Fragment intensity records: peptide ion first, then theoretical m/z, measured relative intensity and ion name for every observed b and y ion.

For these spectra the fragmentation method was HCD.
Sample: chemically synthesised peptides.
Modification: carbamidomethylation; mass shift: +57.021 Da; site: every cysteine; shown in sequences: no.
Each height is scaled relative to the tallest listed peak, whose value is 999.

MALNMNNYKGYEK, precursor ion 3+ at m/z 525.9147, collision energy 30
147.113 470 y1
203.085 659 b2
276.155 170 y2
316.169 40 b3
439.219 30 y3
496.240 340 y4
508.246 190 y8(2+)
573.766 440 y9(2+)
624.335 180 y5
630.788 999 y10(2+)
687.330 839 y11(2+)
722.848 729 y12(2+)
787.398 130 y6
901.441 200 y7
1015.484 400 y8
1146.525 220 y9
1260.568 120 y10

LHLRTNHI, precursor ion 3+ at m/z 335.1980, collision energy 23
132.102 210 y1
251.150 330 b2
269.161 70 y2
320.680 100 y5(2+)
368.217 90 b6(2+)
377.222 629 y6(2+)
436.746 230 b7(2+)
445.751 999 y7(2+)
640.353 120 y5
735.426 200 b6
753.437 60 y6

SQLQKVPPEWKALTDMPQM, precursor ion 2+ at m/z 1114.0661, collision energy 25
216.098 100 b2
329.182 90 b3
375.170 480 y3
457.241 140 b4
506.210 130 y4
585.336 170 b5
684.404 999 b6
722.285 30 y6
781.457 30 b7
861.465 40 b15(2+)
926.985 80 b16(2+)
975.511 30 b17(2+)
1007.552 50 b9
1034.501 30 y9
1039.541 130 b18(2+)
1321.726 30 b11
1446.676 30 y12
1543.728 450 y13
1642.797 60 y14
1721.922 30 b15
1852.963 40 b16

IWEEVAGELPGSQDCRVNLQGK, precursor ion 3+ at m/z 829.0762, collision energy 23
300.171 321 b2
429.213 107 b3
558.256 143 b4
657.324 143 b5
728.361 107 b6
729.860 500 y13(2+)
786.402 285 y14(2+)
850.923 143 y15(2+)
879.434 856 y16(2+)
914.425 36 b8
914.952 999 y17(2+)
964.486 357 y18(2+)
974.520 36 y8
1029.008 321 y19(2+)
1093.529 642 y20(2+)
1186.569 71 y21(2+)
1458.712 71 y13

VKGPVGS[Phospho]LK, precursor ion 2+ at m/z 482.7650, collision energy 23
147.113 70 y1
228.171 460 b2
260.197 100 y2
285.192 40 b3
433.231 220 y8(2+)
481.313 50 b5
484.217 60 y4
680.338 100 y6
737.359 999 y7
865.454 20 y8

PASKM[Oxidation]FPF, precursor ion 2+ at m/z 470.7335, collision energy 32
166.086 250 y1
169.097 240 b2
256.129 140 b3
263.139 999 y2
339.668 90 b6(2+)
384.224 140 b4
388.194 80 b7(2+)
410.207 150 y3
531.260 80 b5
678.328 410 b6
685.338 50 y5
772.370 160 y6
843.407 200 y7

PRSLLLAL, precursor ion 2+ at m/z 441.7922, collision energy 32
132.102 619 y1
203.139 430 y2
227.642 20 b4(2+)
254.161 60 b2
284.184 60 b5(2+)
340.726 30 b6(2+)
341.193 20 b3
376.245 30 b7(2+)
454.277 210 b4
567.361 979 b5
680.445 999 b6
751.482 559 b7
785.524 120 y7